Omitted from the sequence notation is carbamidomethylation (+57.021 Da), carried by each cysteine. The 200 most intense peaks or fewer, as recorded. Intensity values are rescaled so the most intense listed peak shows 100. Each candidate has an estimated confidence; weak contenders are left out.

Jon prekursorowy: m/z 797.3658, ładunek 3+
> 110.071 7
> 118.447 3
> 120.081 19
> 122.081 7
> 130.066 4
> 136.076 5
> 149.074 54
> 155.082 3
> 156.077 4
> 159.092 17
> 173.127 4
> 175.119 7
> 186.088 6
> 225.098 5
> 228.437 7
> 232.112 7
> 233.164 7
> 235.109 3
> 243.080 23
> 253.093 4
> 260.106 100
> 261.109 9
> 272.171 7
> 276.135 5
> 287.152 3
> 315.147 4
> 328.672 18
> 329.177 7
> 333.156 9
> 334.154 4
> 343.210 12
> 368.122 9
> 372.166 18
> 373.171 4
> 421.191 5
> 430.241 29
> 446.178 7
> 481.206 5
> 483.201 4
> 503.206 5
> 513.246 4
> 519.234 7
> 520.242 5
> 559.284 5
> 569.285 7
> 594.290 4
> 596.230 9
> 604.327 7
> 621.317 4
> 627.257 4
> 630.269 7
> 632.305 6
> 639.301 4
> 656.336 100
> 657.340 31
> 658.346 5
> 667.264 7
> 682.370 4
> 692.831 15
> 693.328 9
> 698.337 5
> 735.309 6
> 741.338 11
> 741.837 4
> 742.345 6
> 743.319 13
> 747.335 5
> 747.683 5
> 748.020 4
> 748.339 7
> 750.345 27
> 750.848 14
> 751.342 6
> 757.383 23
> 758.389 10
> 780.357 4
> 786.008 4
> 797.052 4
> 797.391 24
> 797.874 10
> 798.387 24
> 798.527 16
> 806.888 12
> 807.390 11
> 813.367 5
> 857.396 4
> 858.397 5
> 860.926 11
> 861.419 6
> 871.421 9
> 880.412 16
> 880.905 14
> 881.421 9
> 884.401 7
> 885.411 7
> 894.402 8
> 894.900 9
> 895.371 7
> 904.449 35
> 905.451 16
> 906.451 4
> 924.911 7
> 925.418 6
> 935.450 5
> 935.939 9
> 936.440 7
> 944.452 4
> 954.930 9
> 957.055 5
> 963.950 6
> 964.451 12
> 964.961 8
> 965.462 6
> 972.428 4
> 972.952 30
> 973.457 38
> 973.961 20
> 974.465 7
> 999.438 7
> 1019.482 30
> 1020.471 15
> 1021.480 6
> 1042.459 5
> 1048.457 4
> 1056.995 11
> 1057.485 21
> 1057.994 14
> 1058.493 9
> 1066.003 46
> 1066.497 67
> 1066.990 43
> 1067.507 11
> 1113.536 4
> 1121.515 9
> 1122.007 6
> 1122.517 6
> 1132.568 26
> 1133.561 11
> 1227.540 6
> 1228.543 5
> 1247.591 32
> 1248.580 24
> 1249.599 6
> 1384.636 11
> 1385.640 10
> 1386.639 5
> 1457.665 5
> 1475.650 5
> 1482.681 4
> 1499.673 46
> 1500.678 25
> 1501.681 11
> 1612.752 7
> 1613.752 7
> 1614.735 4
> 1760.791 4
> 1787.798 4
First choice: MQWGQFIDHDLDFTPESPAR 0.99
Explained intensity: 70%
Neutral mass: 2389.076 Da
Specificity: one end was not made by the enzyme
Residues the ladder does not order: M1-Q2, P18-A19
Marked peaks: 656.336 = y6, 260.106 = b2, 1066.497 = y18²⁺ iso1, 1066.003 = y18²⁺, 1499.673 = y13, 1066.990 = y18²⁺ iso2, 973.457 = y17²⁺ iso1, 904.449 = y8, 1247.591 = y11, 657.340 = y6 iso1, 972.952 = y17²⁺, 1019.482 = y9, 430.241 = y4, 750.345 = y13²⁺, 1132.568 = y10, 1500.678 = y13 iso1, 243.080 = b2-NH3, 757.383 = y7, 1057.485 = y18-NH3²⁺, 973.961 = y17²⁺ iso2, 120.081 = imm F, 372.166 = internal-QWG, 328.672 = y6²⁺, 159.092 = imm W, 905.451 = y8 iso1, 880.412 = y15²⁺, 692.831 = y12²⁺, 1057.994 = y18-NH3²⁺ iso1, 750.848 = y13²⁺ iso1, 806.888 = y14²⁺, 964.451 = y17-NH3²⁺, 343.210 = y3, 1056.995 = y18-H2O²⁺, 741.338 = y13-H2O²⁺, 1384.636 = y12, 1501.681 = y13 iso2, 807.390 = y14²⁺ iso1, 1385.640 = y12 iso1, 758.389 = y7 iso1, 261.109 = b2 iso1, 1121.515 = y19-NH3²⁺, 333.156 = internal-GQF, 871.421 = y15-H2O²⁺, 1058.493 = y18-NH3²⁺ iso2, 368.122 = internal-DHD, 693.328 = y12²⁺ iso1, 935.939 = y16-NH3²⁺, 175.119 = y1, 519.234 = internal-WGQF, 110.071 = imm H, 974.465 = y17²⁺ iso3, 446.178 = b3, 232.112 = a2, 1613.752 = y14 iso1, 1612.752 = y14, 329.177 = y6²⁺ iso1, 936.440 = y16-NH3²⁺ iso1, 186.088 = internal-GQ, 1122.007 = y19-NH3²⁺ iso1, 742.345 = y13-H2O²⁺ iso2, 963.950 = y17-H2O²⁺, 735.309 = b12-NH3²⁺, 1122.517 = y19-NH3²⁺ iso2, 935.450 = y16-H2O²⁺, 658.346 = y6 iso2, 503.206 = b4, 225.098 = internal-DH-CO, 1386.639 = y12 iso2, 481.206 = internal-IDHD, 520.242 = internal-WGQF iso1, 559.284 = y5, 276.135 = internal-QF, 741.837 = y13-H2O²⁺ iso1, 315.147 = internal-QW, 373.171 = internal-QWG iso1, 944.452 = y16²⁺, 972.428 = b16-NH3²⁺, 906.451 = y8 iso2, 513.246 = internal-FIDH, 639.301 = y6-NH3, 253.093 = internal-DH, 287.152 = internal-QW-CO

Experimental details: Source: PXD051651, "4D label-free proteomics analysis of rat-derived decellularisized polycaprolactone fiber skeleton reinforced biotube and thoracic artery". Organism: Rattus norvegicus. Experimental condition: material: decellularized polycaprolactone fiber reinforced biotube. The enzyme used for digestion was trypsin. Mass spectrometer Orbitrap Fusion, fragmentation HCD.